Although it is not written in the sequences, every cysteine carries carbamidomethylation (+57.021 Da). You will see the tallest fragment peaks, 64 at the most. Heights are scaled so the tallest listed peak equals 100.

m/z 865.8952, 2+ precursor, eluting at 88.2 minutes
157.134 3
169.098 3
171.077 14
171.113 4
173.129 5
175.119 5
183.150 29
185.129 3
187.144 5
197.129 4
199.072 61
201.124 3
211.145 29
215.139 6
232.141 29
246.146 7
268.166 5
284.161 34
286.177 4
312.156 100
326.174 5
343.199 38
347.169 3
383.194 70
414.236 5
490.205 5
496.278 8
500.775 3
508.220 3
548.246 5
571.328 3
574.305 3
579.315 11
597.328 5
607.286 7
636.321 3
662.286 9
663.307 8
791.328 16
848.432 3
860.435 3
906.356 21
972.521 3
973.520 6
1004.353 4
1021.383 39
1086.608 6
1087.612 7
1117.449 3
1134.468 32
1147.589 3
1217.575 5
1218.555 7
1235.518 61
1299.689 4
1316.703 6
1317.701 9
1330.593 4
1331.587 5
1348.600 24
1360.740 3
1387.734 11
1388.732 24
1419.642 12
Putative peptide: [Delta:H(2)C(2)]-DGLALTLDDENSNDGR, highly likely
Calculated monoisotopic mass: 1729.7755 Da
Precursor mass error: +0.2 ppm
Matched intensity: 70%
Protein match: 30K protein 3 (H9B436)
Protein positions: 114-129
Observed mass: 1729.776 Da
Peak identities: 312.156 -> b3, 383.194 -> b4, 199.072 -> b2, 1235.518 -> y11, 1021.383 -> y9, 284.161 -> a3, 1134.468 -> y10, 232.141 -> y2, 1348.600 -> y12, 906.356 -> y8, 791.328 -> y7, 171.077 -> a2, 1419.642 -> y13, 579.315 -> b6-H2O, 662.286 -> y6, 496.278 -> b5, 215.139 -> int. LT, 268.166 -> int. ALT-H2O, 187.144 -> int. LT-CO, 175.119 -> y1, 1331.587 -> y12-H2O M+1, 548.246 -> y5, 597.328 -> b6, 286.177 -> int. ALT, 1004.353 -> y9-NH3, 1330.593 -> y12-H2O, 171.113 -> int. GL, 197.129 -> int. LT-H2O, 157.134 -> int. LA-CO, 185.129 -> int. LA, 1117.449 -> y10-NH3, 347.169 -> y3

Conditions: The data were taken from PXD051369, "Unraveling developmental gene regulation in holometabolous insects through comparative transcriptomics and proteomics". The sample originates from Bombyx mori. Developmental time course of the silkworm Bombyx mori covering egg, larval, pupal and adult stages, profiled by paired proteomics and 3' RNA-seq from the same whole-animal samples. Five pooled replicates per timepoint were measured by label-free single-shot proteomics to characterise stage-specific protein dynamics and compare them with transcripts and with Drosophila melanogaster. Experimental condition: material: whole animal; time: pupa, day 3 post-pupation; stage: pupa. The protein sample was treated with trypsin for digestion. Acquisition: HCD on Orbitrap Exploris 480.